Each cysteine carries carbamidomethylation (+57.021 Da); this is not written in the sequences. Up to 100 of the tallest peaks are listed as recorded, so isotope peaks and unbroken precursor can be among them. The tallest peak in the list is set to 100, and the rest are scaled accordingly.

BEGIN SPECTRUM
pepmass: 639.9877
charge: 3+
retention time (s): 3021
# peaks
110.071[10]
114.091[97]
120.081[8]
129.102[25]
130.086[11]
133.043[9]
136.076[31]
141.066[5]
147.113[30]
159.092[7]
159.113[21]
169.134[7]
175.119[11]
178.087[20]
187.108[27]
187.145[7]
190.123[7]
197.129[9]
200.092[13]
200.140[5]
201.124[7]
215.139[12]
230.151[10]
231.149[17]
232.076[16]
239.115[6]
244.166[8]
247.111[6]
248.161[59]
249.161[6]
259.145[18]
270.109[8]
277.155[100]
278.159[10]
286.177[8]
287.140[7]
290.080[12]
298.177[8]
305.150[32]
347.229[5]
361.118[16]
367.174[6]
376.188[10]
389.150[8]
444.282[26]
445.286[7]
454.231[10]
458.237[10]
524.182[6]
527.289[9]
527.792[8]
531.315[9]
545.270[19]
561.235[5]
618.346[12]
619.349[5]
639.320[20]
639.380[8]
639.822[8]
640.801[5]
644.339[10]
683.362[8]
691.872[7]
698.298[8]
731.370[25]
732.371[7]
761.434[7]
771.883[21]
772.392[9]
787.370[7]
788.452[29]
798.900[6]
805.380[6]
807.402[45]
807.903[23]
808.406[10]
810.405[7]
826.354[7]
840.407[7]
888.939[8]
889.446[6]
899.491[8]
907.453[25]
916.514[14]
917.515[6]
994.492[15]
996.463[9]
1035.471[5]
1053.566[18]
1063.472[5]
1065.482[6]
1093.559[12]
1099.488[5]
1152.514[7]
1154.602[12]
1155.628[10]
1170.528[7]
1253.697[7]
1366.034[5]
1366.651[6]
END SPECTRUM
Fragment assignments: 147.113: y1+ +K | 248.161: y2+ +T | 347.229: y3+ +V | 444.282: y4+ +P | 531.315: y5+ +S | 618.346: y6+ +S | 788.452: y8+ +GL | 916.514: y9+ +Q | 1053.566: y10+ +H | 527.289: y10++ | 1253.697: y12+ +VT | 691.872: y13++ +E | 771.883: y14++ +C | 807.402: y15++ +A | 888.939: y16++ +Y | 305.150: b2+ +[+42.0106]-VY | 376.188: b3+ +A | 129.102: y1-H2O+ | 130.086: y1-NH3+ | 230.151: y2-H2O+ | 899.491: y9-NH3+ | 683.362: y13-NH3++ | 287.140: b2-H2O+ | 114.091: a1+ | 277.155: a2+ | 169.134: internal PV-CO | 197.129: internal PV | 201.124: internal VT | 232.076: internal AC | 239.115: internal TH | 290.080: internal CE | 298.177: internal PVT | 361.118: internal ACE | 367.174: internal THQ | 389.150: internal CEV | 524.182: internal YACE | 110.071: imm H | 133.043: imm C(cam) | 136.076: imm Y | 249.161: y2+ isotope | 278.159: a2+ isotope | 445.286: y4+ isotope | 527.792: y10++ isotope | 619.349: y6+ isotope | 807.903: y15++ isotope | 808.406: y15++ 2nd isotope | 889.446: y16++ isotope | 917.515: y9+ isotope
Likeliest peptide: [+42.0106]-VYACEVTHQGLSSPVTK
Reliability: 99%
Other possibilities: none in contention
PTMs: acetylation on the N-terminus
Molecular formula: C83H132N22O28S
Precursor mass error: +5.8 ppm
Share of listed intensity explained: 61%
Bonds covered: 14 of 16
Measured neutral mass: 1916.941 Da
Stretches of unproven order: V6-T7, G10-L11

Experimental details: The sample material stems from Homo sapiens. The sample: clinical group: histologically normal; time: adult; material: prostate; extract: SDS-PAGE gel protein fractionation; method: gel fractionation, LTQ Orbitrap Elite; fraction: 19. Proteins were digested with trypsin. Acquired with HCD fragmentation.